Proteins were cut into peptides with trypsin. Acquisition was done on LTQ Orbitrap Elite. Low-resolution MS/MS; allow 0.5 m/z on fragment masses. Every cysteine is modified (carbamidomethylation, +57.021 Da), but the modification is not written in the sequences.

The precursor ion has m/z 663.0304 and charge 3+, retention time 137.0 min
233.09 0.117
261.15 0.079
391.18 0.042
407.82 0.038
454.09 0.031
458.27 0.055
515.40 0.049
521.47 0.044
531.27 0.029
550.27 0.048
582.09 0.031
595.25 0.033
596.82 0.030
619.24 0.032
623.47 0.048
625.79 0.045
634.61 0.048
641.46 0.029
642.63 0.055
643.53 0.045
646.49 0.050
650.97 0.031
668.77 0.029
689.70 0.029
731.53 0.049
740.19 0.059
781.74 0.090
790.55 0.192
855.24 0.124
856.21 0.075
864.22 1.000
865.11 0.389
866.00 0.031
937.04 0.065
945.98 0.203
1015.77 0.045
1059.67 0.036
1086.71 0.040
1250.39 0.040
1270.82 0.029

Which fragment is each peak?
458.27 (y4), 1015.77 (y9), 740.19 (y13 2+), 790.55 (y14 2+ +T), 864.22 (y15 2+ +F), 945.98 (y16 2+ +Y), 261.15 (b2 +PY), 1059.67 (b9), 855.24 (y15-H2O 2+), 233.09 (a2), 781.74 (y7 or y14-H2O 2+)

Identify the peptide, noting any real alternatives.
PYFTQTPHSFLPLPTIK - 0.99